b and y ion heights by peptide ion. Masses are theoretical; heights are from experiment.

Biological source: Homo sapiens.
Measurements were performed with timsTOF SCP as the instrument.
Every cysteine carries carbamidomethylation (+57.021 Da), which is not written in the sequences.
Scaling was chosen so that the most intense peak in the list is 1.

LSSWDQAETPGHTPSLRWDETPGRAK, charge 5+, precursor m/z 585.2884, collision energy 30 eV
431.272 <0.80> "y4"
528.325 <0.56> "y5"
589.262 <0.48> "b5"
717.320 <0.06> "b6"
756.900 <0.71> "y13^2"
758.416 <0.34> "y7"
807.423 <1.00> "y14^2"
952.990 <0.86> "y17^2"
1059.522 <0.30> "y9"

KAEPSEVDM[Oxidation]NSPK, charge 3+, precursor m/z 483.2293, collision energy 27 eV
244.166 <0.19> "y2"
321.658 <0.17> "b6^2"
329.182 <0.33> "b3"
331.198 <0.11> "y3"
354.155 <0.10> "y6^2"
371.193 <0.06> "b7^2"
403.689 <0.14> "y7^2"
426.235 <0.21> "b4"
445.241 <0.44> "y4"
513.267 <0.44> "b5"
560.253 <0.10> "y10^2"
592.276 <0.12> "y5"
602.761 <0.12> "b11^2"
642.309 <1.00> "b6"
707.303 <0.67> "y6"
741.378 <0.03> "b7"
806.371 <0.26> "y7"
856.405 <0.15> "b8"
935.414 <0.10> "y8"
1003.440 <0.08> "b9"
1022.446 <0.05> "y9"
1119.499 <0.06> "y10"

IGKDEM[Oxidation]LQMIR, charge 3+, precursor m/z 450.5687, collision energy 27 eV
288.203 <1.00> "y2"
414.235 <0.81> "b4"
419.243 <0.40> "y3"
543.277 <0.42> "b5"
547.302 <0.75> "y4"
618.807 <0.94> "y10^2"
660.386 <0.95> "y5"
690.313 <0.40> "b6"
803.397 <0.89> "b7"
1051.491 <0.79> "y8"

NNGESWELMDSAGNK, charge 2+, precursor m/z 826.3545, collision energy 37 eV
318.177 <0.71> "y3"
415.157 <0.61> "b4"
502.189 <0.48> "b5"
591.273 <0.86> "y6"
688.269 <1.00> "b6"
722.314 <0.69> "y7"
817.311 <0.64> "b7"
835.398 <0.90> "y8"
1366.594 <0.38> "y12"
1537.659 <0.08> "y14"

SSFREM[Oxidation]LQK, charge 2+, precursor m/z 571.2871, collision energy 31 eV
275.171 <0.74> "y2"
388.255 <0.70> "y3"
478.241 <1.00> "b4"
535.291 <0.46> "y4"
607.283 <0.65> "b5"
664.333 <0.46> "y5"
754.319 <0.31> "b6"
820.435 <0.23> "y6"
867.403 <0.73> "b7"
995.461 <0.89> "b8"

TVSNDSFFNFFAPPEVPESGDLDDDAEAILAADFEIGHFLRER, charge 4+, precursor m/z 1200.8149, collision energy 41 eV
402.198 <0.62> "b4"
514.293 <1.00> "y8^2"
517.225 <0.64> "b5"
604.257 <0.50> "b6"
709.862 <0.42> "y11^2"
751.326 <0.55> "b7"
780.900 <0.52> "y13^2"
837.442 <0.50> "y14^2"
898.394 <0.27> "b8"
929.502 <0.53> "y16^2"
1012.437 <0.37> "b9"
1029.542 <0.44> "y18^2"
1144.569 <0.72> "y20^2"
1159.505 <0.19> "b10"
1202.082 <0.60> "y21^2"
1258.624 <0.18> "y22^2"
1303.691 <0.21> "y10"
1306.574 <0.43> "b11"
1377.611 <0.31> "b12"
1501.212 <0.53> "y27^2"